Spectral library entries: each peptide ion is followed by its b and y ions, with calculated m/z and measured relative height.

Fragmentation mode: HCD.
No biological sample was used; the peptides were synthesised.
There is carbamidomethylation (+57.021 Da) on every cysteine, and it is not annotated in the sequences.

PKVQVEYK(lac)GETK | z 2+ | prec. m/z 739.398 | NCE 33
147.113/999(y1) 226.155/117(b2) 248.160/815(y2) 434.225/641(y4)
552.350/220(b5) 634.341/434(y5) 797.404/444(y6) 926.447/420(y7)
1025.515/179(y8) 1153.573/178(y9)

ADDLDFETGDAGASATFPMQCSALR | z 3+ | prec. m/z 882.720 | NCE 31
175.119/426(y1) 187.071/142(b2) 288.203/61(y2) 302.098/237(b3)
359.240/13(y3) 415.182/118(b4) 433.205/50(y7++) 446.272/74(y4)
481.731/330(y8++) 530.209/150(b5) 555.265/64(y9++) 606.303/69(y5)
677.278/84(b6) 720.342/6(y13++) 734.361/183(y6) 784.371/128(y15++)
806.320/47(b7) 865.402/252(y7) 870.396/40(y17++) 907.368/64(b8)
962.455/999(y8) 964.389/9(b9) 1079.416/13(b10) 1109.523/128(y9)
1150.453/8(b11) 1207.475/46(b12) 1210.571/201(y10) 1278.512/5(b13)
1281.608/53(y11) 1365.544/9(b14) 1368.640/35(y12) 1496.698/14(y14)
1537.629/17(b16)

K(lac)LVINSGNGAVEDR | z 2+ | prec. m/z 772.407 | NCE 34
175.119/470(y1) 290.146/130(y2) 314.207/731(b2) 413.276/950(b3)
419.188/73(y3) 518.257/98(y4) 526.360/42(b4) 589.294/50(y5)
646.315/90(y6) 760.358/49(y7) 817.380/258(y8) 904.412/337(y9)
1018.455/999(y10) 1131.539/968(y11) 1230.607/804(y12) 1343.691/89(y13)

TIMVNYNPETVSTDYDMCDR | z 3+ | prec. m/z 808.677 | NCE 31
175.119/945(y1) 215.139/999(b2) 290.146/60(y2) 346.180/374(b3)
450.177/189(y3) 559.291/111(b5) 581.217/399(y4) 696.244/252(y5)
722.354/95(b6) 746.290/8(y12++) 836.397/182(b7) 859.307/283(y6)
933.450/9(b8) 974.334/279(y7) 1062.492/54(b9) 1075.382/348(y8)
1162.414/930(y9) 1163.540/182(b10) 1261.482/95(y10) 1362.530/70(y11)
1588.625/16(y13)

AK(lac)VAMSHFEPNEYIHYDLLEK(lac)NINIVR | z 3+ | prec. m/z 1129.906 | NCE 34
175.119/645(y1) 272.160/999(b2) 274.187/97(y2) 371.229/601(b3)
442.266/458(b4) 501.314/120(y4) 707.327/193(b12++) 728.441/247(y6)
797.397/135(b7) 849.962/416(y13++) 913.930/181(b15++) 928.557/356(y7)
944.466/249(b8) 1052.975/164(b17++) 1057.600/318(y8) 1073.508/450(b9)
1109.517/109(b18++) 1158.105/198(y18++) 1170.684/502(y9) 1222.626/142(y19++)
1283.768/581(y10) 1296.161/175(y20++) 1364.690/250(y21++) 1387.660/115(b22++)
1398.795/760(y11) 1408.206/144(y22++) 1473.726/230(y23++) 1561.858/699(y12)
1689.794/310(b14) 1698.917/450(y13)

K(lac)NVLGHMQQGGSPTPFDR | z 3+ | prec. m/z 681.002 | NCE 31
175.119/999(y1) 267.637/42(y4++) 290.146/42(y2) 315.166/557(b2)
318.161/33(y5++) 366.687/180(y6++) 414.235/316(b3) 426.723/26(b7++)
490.753/97(b8++) 534.267/415(y4) 554.782/134(b9++) 583.293/140(b10++)
584.340/9(b5) 595.283/55(y11++) 635.315/169(y5) 655.320/77(b12++)
721.399/88(b6) 732.367/478(y6) 814.386/215(y15++) 819.400/228(y7)
852.440/30(b7) 863.920/251(y16++) 876.421/152(y8) 876.430/152(b16++)
920.942/109(y17++) 933.442/196(y9) 933.944/60(b17++) 980.498/53(b8)
1108.557/23(b9) 1189.560/29(y11) 1320.600/86(y12) 1514.681/22(y14)

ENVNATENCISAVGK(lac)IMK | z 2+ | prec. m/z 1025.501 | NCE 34
147.113/427(y1) 244.093/999(b2) 278.153/477(y2) 343.161/200(b3)
391.237/324(y3) 528.241/189(b5) 591.353/239(y4) 648.375/919(y5)
747.443/404(y6) 818.480/199(y7) 905.512/766(y8) 1018.597/197(y9)

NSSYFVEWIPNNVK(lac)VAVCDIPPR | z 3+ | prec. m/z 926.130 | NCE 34
175.119/464(y1) 202.082/164(b2) 272.172/219(y2) 369.224/999(y3)
482.309/539(y4) 597.336/126(y5) 698.314/55(b6) 757.366/75(y6)
827.357/96(b7) 1013.436/87(b8) 1126.520/112(b9)

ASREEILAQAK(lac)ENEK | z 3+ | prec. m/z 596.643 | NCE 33
147.113/114(y1) 158.092/76(b3++) 159.076/23(b2) 276.155/33(y2)
287.135/33(b5++) 315.178/16(b3) 343.677/40(b6++) 360.182/54(y5++)
390.198/171(y3) 395.701/31(y6++) 400.219/100(b7++) 435.738/39(b8++)
444.220/43(b4) 459.730/23(y7++) 499.767/17(b9++) 519.241/253(y4)
573.263/545(b5) 686.347/999(b6) 719.357/428(y5) 790.394/670(y6)
799.431/635(b7) 870.468/411(b8) 918.453/265(y7) 989.490/283(y8)
998.527/116(b9) 1069.564/49(b10) 1102.574/32(y9)

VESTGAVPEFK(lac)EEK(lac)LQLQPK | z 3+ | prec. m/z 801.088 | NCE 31
147.113/360(y1) 229.118/336(b2) 244.166/999(y2) 316.150/262(b3)
372.224/211(y3) 485.308/115(y4) 545.257/315(b6) 592.830/15(y9++)
613.367/167(y5) 644.325/246(b7) 692.888/15(y10++) 726.451/234(y6)
738.349/85(b13++) 741.378/11(b8) 870.420/11(b9) 879.470/193(y13++)
926.567/131(y7) 964.522/27(y15++) 1015.520/11(b17++) 1017.489/79(b10)
1055.609/169(y8) 1184.652/196(y9) 1217.605/73(b11) 1346.647/50(b12)
1384.768/38(y10) 1531.837/42(y11) 1757.932/36(y13) 1857.000/11(y14)